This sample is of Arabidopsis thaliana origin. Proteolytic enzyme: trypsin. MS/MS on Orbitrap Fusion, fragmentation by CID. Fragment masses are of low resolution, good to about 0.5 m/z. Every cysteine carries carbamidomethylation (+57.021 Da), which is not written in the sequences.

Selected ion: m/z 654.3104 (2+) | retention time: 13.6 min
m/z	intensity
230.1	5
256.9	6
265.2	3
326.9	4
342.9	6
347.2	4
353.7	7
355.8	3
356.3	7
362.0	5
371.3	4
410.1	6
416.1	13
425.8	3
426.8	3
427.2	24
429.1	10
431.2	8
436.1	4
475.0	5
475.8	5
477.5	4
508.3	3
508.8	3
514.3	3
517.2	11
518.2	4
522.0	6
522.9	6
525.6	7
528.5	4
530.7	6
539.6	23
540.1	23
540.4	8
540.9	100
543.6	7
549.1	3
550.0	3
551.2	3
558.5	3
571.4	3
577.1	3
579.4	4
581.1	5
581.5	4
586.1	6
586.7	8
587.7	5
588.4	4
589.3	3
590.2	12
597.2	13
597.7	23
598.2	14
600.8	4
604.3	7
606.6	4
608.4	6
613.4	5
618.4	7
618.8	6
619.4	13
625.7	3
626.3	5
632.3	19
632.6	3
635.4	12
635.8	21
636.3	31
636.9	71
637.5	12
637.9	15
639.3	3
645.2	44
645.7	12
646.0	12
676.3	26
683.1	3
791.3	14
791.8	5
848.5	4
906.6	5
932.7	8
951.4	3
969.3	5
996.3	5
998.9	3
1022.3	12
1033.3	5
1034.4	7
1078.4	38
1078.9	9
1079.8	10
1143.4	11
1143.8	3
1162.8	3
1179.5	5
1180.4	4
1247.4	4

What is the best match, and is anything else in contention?
* TKGDDDSEGKQK	secure

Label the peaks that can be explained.
676.3 y6; 791.3 y7; 1078.4 y10; 540.1 y10²⁺; 230.1 b2; 517.2 b5; 632.3 b6; 1033.3 b10; 571.4 y5-H2O; 1143.4 b11-H2O; 645.2 p-H2O²⁺; 518.2 b5 iso1

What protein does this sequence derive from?
Protein PLASTID TRANSCRIPTIONALLY ACTIVE 16, chloroplastic (PTAC16, Q9STF2), residues 41 to 52 (shared; other genes: 1).

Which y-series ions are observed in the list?
y6, y7 and y10.